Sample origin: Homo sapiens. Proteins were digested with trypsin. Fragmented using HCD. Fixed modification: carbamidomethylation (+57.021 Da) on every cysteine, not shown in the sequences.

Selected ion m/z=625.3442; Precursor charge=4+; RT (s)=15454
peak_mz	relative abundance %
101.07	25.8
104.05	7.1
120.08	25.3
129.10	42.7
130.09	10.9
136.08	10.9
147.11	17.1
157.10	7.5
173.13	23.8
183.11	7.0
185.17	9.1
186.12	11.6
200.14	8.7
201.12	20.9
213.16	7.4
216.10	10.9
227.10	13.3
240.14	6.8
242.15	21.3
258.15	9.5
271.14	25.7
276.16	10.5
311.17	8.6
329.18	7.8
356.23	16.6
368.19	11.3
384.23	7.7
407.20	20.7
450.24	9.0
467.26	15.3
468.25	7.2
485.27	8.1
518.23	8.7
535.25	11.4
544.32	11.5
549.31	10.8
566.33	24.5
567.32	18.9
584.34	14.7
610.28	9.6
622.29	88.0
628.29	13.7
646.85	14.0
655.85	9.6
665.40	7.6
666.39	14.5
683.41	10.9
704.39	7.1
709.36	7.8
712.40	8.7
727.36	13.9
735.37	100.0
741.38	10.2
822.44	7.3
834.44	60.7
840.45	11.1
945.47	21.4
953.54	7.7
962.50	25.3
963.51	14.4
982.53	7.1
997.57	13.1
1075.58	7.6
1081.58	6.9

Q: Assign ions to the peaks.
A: {"147.11": "y1 +K", "276.16": "y2 +E", "407.20": "y3 +M", "535.25": "y4 +Q", "622.29": "y5 +S", "735.37": "y6 +L", "368.19": "y6++", "834.44": "y7 +V", "962.50": "y8 +Q", "1075.58": "y9 +L", "157.10": "b2 +VG", "271.14": "b3 +N", "384.23": "b4 +L", "485.27": "b5 +T", "584.34": "b6 +V", "683.41": "b7 +V", "997.57": "b10 +GKE", "655.85": "b13++ +PES", "712.40": "b14++ +I", "130.09": "y1-NH3", "258.15": "y2-H2O", "518.23": "y4-NH3", "945.47": "y8-NH3", "467.26": "b5-H2O", "468.25": "b5-NH3", "566.33": "b6-H2O", "567.32": "b6-NH3", "665.40": "b7-H2O", "666.39": "b7-NH3", "646.85": "b13-H2O++", "129.10": "a2", "356.23": "a4", "173.13": "internal TV-CO", "183.11": "internal TV-H2O", "185.17": "internal VL-CO", "186.12": "internal GK", "201.12": "internal TV", "213.16": "internal VL", "216.10": "internal SQ", "227.10": "internal EP", "242.15": "internal LQ", "311.17": "internal NLT-H2O", "329.18": "internal NLT", "101.07": "Q immonium", "104.05": "M immonium"}

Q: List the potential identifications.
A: VGNLTVVGKEPESILQVLSQMEK
Chance of being right: 0.99
Alternatives: -

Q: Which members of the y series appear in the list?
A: y1, y2, y3, y4, y5, y6, y7, y8 and y9.

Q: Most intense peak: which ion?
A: The m/z 735.37 peak is y6, meaning the last 6 residues (LSQMEK), charge 1+.

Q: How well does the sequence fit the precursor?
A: Calculated m/z 625.3438 implies an error of +0.6 ppm.